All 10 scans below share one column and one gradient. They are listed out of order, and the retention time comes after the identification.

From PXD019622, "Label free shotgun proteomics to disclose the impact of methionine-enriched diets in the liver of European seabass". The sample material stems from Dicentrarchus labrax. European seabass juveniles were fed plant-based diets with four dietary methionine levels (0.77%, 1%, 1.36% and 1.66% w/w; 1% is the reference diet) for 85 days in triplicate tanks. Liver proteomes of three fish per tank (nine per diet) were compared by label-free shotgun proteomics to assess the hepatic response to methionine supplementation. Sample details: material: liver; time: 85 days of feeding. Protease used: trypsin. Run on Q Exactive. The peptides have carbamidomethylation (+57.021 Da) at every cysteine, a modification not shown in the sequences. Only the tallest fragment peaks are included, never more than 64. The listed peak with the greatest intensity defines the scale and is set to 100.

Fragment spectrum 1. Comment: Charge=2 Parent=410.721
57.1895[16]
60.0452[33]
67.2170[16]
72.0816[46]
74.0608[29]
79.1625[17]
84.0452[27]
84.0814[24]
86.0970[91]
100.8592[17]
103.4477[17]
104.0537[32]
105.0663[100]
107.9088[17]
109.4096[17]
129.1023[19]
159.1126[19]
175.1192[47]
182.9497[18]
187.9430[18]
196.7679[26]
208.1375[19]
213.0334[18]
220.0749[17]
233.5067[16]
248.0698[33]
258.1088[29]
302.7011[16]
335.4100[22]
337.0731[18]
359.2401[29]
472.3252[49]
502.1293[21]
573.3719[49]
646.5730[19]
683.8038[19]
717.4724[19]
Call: SCTIAIR - firm
Ions assigned: 86.0970 = immonium L/I; 573.3719 = y5; 472.3252 = y4; 175.1192 = y1; 248.0698 = b2; 60.0452 = a1; 359.2401 = y3; 74.0608 = immonium T; 220.0749 = a2
Elution time: 29.5 minutes

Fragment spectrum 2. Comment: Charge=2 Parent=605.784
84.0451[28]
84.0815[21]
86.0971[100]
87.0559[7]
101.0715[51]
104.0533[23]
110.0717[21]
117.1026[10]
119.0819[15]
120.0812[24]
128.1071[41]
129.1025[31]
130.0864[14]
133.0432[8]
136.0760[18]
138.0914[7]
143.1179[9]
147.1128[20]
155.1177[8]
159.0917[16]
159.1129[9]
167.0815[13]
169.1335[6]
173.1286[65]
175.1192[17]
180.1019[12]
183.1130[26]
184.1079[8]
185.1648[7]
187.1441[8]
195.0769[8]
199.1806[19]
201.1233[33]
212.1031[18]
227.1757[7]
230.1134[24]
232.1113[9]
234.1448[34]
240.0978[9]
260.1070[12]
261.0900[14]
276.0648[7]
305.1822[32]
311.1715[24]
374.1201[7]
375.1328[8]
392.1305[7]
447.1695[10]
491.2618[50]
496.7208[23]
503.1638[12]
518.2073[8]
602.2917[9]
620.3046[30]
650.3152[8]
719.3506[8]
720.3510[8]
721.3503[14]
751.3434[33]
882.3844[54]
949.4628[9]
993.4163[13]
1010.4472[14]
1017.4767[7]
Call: VTQMMEWASK - firm
Ions assigned: 173.1286 = a2; 882.3844 = y7; 101.0715 = immonium Q; 491.2618 = y4; 234.1448 = y2; 751.3434 = y6; 201.1233 = b2; 305.1822 = y3; 129.1025 = y1-H2O; 620.3046 = y5; 84.0451 = immonium E-H2O; 183.1130 = b2-H2O; 230.1134 = internal TQ; 311.1715 = b3-H2O; 496.7208 = y8-H2O++; 104.0533 = immonium M; 84.0815 = immonium K-NH3; 147.1128 = y1; 212.1031 = internal TQ-H2O; 159.0917 = immonium W; 261.0900 = internal ME; 1010.4472 = y8; 130.0864 = y1-NH3; 993.4163 = y8-NH3; 260.1070 = internal QM; 447.1695 = internal MEW; 602.2917 = y5-H2O; 232.1113 = internal QM-CO; 518.2073 = internal MEWA; 392.1305 = internal MME; 374.1201 = internal MME-H2O
Elution time: 65.6 minutes

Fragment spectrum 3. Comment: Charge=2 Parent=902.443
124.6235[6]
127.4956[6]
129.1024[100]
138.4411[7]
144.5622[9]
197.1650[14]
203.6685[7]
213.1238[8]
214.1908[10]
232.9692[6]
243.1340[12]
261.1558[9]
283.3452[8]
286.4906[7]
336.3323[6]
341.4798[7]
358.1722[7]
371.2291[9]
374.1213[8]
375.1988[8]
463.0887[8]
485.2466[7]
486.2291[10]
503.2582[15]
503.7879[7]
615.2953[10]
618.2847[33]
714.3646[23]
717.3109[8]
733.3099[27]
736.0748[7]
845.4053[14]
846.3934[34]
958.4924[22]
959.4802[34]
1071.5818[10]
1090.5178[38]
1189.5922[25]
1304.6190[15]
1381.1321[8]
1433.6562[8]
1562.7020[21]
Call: KIEEDVMLLDDQNNK - firm
Ions assigned: 129.1024 = y1-H2O; 1090.5178 = y9; 959.4802 = y8; 846.3934 = y7; 618.2847 = y5; 733.3099 = y6; 1189.5922 = y10; 714.3646 = b6; 958.4924 = b8; 1562.7020 = y13; 503.2582 = y4; 1304.6190 = y11; 845.4053 = b7; 243.1340 = internal IE; 486.2291 = y4-NH3; 615.2953 = b5; 214.1908 = a2; 1071.5818 = b9; 261.1558 = y2; 371.2291 = b3; 375.1988 = y3; 1433.6562 = y12; 374.1213 = internal EED; 358.1722 = y3-NH3; 485.2466 = y4-H2O
Elution time: 67.0 minutes

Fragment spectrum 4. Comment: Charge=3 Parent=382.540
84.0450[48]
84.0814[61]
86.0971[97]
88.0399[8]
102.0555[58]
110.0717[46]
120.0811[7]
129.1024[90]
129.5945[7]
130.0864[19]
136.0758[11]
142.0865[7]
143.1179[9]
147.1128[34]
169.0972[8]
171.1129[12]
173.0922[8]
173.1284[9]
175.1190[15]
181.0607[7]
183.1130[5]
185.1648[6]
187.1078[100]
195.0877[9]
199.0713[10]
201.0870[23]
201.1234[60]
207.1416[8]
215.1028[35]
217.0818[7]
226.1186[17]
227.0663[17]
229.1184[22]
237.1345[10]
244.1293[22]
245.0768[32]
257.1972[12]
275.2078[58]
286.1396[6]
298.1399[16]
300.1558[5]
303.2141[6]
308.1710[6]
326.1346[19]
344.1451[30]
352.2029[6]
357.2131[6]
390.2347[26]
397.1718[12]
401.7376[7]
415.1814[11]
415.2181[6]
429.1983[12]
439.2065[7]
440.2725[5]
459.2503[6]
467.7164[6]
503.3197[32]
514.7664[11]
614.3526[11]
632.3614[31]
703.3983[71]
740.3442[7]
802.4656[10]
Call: VEDVAELDKK - firm
Ions assigned: 187.1078 = y3-NH3++; 86.0971 = immonium L/I; 129.1024 = y1-H2O; 703.3983 = y6; 84.0814 = immonium K-NH3; 201.1234 = a2; 275.2078 = y2; 102.0555 = immonium E; 84.0450 = immonium E-H2O; 215.1028 = internal DV; 147.1128 = y1; 503.3197 = y4; 245.0768 = internal ED; 632.3614 = y5; 344.1451 = b3; 390.2347 = y3; 201.0870 = internal AE; 229.1184 = b2; 244.1293 = internal DK; 130.0864 = y1-NH3; 326.1346 = b3-H2O; 227.0663 = internal ED-H2O; 429.1983 = internal AELD; 171.1129 = internal VA; 257.1972 = y2-H2O; 514.7664 = y9-H2O++; 415.1814 = internal EDVA; 614.3526 = y5-H2O; 802.4656 = y7; 143.1179 = internal VA-CO; 173.0922 = internal AE-CO; 88.0399 = immonium D; 217.0818 = internal ED-CO; 401.7376 = y7++; 129.5945 = y2-NH3++; 357.2131 = internal LDK; 459.2503 = y8++; 352.2029 = y6++; 286.1396 = internal DVA; 308.1710 = y5-NH3++; 300.1558 = internal VAE
Elution time: 25.5 minutes

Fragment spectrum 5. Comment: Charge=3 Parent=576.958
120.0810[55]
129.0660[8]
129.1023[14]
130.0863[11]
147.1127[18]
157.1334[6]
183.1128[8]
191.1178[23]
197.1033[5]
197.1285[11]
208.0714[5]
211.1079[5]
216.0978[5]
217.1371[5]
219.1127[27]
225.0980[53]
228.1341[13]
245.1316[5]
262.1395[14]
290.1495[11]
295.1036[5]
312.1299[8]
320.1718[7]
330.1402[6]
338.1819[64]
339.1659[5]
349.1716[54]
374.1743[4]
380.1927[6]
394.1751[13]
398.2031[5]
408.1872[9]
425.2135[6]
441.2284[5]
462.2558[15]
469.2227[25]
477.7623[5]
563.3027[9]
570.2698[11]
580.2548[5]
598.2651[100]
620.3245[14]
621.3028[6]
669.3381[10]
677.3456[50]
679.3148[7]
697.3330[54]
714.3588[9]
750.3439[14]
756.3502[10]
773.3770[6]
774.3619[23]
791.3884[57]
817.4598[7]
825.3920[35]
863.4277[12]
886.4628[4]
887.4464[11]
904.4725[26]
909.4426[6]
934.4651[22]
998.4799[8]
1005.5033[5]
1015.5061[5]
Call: SHLMEVQLNGGTISDK - firm
Ions assigned: 598.2651 = b5; 338.1819 = b3; 791.3884 = y8; 697.3330 = b6; 349.1716 = y3; 225.0980 = b2; 677.3456 = y7; 825.3920 = b7; 904.4725 = y9; 469.2227 = b4; 774.3619 = y8-NH3; 147.1127 = y1; 462.2558 = y4; 262.1395 = y2; 129.1023 = y1-H2O; 620.3245 = y6; 228.1341 = internal VQ; 887.4464 = y9-NH3; 570.2698 = a5; 130.0863 = y1-NH3; 669.3381 = a6; 563.3027 = y5; 320.1718 = b3-H2O; 330.1402 = internal NGGT; 773.3770 = y8-H2O; 580.2548 = b5-H2O; 216.0978 = internal GGT; 197.1033 = a2; 245.1316 = internal LM; 1015.5061 = y10-NH3; 217.1371 = internal LM-CO; 441.2284 = a4; 886.4628 = y9-H2O; 374.1743 = internal LME
Elution time: 60.1 minutes

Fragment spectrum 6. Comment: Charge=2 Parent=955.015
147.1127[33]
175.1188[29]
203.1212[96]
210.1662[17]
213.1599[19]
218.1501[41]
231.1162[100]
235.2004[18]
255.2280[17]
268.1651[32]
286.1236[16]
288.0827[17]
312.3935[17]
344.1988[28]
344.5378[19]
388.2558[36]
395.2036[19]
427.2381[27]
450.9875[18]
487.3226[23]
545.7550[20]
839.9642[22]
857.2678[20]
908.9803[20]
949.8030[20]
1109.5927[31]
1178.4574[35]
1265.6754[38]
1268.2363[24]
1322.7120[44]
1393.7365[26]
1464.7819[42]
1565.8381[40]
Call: MVLTAAGGVNHEELVGLAK - firm
Ions assigned: 231.1162 = b2; 203.1212 = a2; 1322.7120 = y13; 1464.7819 = y15; 218.1501 = y2; 1565.8381 = y16; 1265.6754 = y12; 388.2558 = y4; 147.1127 = y1; 1109.5927 = y10; 344.1988 = b3; 427.2381 = b4-H2O; 1393.7365 = y14; 487.3226 = y5; 839.9642 = y17++; 213.1599 = internal VL
Elution time: 78.9 minutes

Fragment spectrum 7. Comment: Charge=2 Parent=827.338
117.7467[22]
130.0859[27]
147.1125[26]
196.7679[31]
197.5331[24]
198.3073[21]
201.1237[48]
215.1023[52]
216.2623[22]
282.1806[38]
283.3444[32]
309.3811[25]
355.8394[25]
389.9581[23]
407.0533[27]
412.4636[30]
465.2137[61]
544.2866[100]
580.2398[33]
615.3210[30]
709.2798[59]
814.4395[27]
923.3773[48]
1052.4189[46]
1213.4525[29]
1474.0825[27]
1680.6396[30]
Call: VDINCEDVEDGTCK - firm
Ions assigned: 465.2137 = y4; 709.2798 = y6; 215.1023 = b2; 923.3773 = y8; 1052.4189 = y9; 580.2398 = y5; 130.0859 = y1-NH3; 147.1125 = y1
Elution time: 46.1 minutes

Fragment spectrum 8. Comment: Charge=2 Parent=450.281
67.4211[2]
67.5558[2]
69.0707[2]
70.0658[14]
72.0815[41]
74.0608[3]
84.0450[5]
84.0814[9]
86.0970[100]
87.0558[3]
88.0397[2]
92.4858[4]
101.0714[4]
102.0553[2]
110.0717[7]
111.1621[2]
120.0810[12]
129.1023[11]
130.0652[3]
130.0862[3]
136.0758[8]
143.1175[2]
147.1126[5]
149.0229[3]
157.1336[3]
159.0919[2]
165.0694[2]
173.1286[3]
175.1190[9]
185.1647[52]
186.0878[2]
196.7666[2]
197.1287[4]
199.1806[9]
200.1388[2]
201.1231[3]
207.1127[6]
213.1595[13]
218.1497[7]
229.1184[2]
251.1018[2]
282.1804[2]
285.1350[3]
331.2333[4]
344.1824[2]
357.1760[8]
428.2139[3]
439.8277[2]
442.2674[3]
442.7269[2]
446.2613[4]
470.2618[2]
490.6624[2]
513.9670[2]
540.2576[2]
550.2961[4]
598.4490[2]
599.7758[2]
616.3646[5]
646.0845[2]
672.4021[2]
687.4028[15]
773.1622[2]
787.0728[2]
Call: VIAGIDLAK - firm
Ions assigned: 86.0970 = immonium L/I; 185.1647 = a2; 72.0815 = immonium V; 687.4028 = y7; 213.1595 = b2; 129.1023 = y1-H2O; 84.0814 = immonium K-NH3; 357.1760 = internal AGID; 218.1497 = y2; 147.1126 = y1; 616.3646 = y6; 446.2613 = y4; 331.2333 = y3; 130.0862 = y1-NH3; 201.1231 = y2-NH3; 200.1388 = y2-H2O; 88.0397 = immonium D; 229.1184 = internal ID
Elution time: 61.9 minutes

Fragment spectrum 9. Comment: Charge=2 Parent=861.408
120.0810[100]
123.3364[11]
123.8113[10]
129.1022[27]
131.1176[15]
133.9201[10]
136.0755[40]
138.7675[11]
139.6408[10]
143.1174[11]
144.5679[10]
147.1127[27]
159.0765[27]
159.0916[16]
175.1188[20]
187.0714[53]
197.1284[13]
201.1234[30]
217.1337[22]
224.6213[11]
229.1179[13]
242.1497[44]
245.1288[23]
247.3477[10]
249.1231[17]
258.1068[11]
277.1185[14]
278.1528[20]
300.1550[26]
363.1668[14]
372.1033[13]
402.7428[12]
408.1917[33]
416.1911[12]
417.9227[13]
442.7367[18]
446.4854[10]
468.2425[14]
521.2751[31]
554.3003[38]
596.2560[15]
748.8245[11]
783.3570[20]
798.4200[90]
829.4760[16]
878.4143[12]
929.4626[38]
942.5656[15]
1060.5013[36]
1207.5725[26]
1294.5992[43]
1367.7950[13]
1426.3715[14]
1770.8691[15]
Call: DALQSFMMPFYLMK - firm
Ions assigned: 120.0810 = immonium F; 798.4200 = y6; 187.0714 = b2; 242.1497 = internal LQ; 1294.5992 = y10; 136.0755 = immonium Y; 929.4626 = y7; 554.3003 = y4; 1060.5013 = y8; 408.1917 = internal PFY; 521.2751 = internal PFYL; 129.1022 = y1-H2O; 147.1127 = y1; 159.0765 = a2; 1207.5725 = y9; 300.1550 = b3; 245.1288 = internal PF; 217.1337 = internal PF-CO; 278.1528 = y2; 363.1668 = internal QSF
Elution time: 149.5 minutes

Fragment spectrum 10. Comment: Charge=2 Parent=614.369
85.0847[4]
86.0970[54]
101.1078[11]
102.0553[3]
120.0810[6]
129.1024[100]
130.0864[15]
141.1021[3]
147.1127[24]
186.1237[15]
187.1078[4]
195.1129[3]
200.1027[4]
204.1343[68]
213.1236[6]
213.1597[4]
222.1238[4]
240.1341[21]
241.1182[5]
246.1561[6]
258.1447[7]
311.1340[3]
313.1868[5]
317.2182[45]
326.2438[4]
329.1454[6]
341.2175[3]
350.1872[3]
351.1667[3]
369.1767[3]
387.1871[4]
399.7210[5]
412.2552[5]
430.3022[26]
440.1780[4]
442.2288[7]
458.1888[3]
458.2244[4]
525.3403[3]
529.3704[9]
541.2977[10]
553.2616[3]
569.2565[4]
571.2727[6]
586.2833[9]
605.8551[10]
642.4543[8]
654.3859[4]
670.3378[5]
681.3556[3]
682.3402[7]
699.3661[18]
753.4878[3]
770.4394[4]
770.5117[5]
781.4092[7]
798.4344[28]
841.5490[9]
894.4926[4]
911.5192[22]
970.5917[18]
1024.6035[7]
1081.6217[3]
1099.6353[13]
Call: KEEAQLVILGK - firm
Ions assigned: 129.1024 = y1-H2O; 204.1343 = y2; 86.0970 = immonium L/I; 317.2182 = y3; 798.4344 = b7; 430.3022 = y4; 147.1127 = y1; 911.5192 = b8; 240.1341 = b2-H2O; 699.3661 = b6; 970.5917 = y9; 186.1237 = y2-H2O; 130.0864 = y1-NH3; 1099.6353 = y10; 101.1078 = a1; 605.8551 = parent-NH3++; 586.2833 = b5; 529.3704 = y5; 841.5490 = y8; 642.4543 = y6; 1024.6035 = b9; 781.4092 = b7-NH3; 258.1447 = b2; 682.3402 = b6-NH3; 442.2288 = internal EAQL; 329.1454 = internal EAQ; 399.7210 = b7++; 241.1182 = b2-NH3; 770.5117 = y7; 412.2552 = internal AQLV; 313.1868 = internal AQL; 326.2438 = internal LVI; 213.1597 = internal LV; 387.1871 = b3; 187.1078 = y2-NH3; 569.2565 = b5-NH3; 200.1027 = internal AQ; 894.4926 = b8-NH3; 770.4394 = a7; 458.2244 = b4; 350.1872 = b6++; 341.2175 = internal QLV; 753.4878 = y7-NH3; 102.0553 = immonium E; 369.1767 = b3-H2O; 1081.6217 = b10; 311.1340 = internal EAQ-H2O; 458.1888 = internal EEAQ; 681.3556 = b6-H2O
Elution time: 48.6 minutes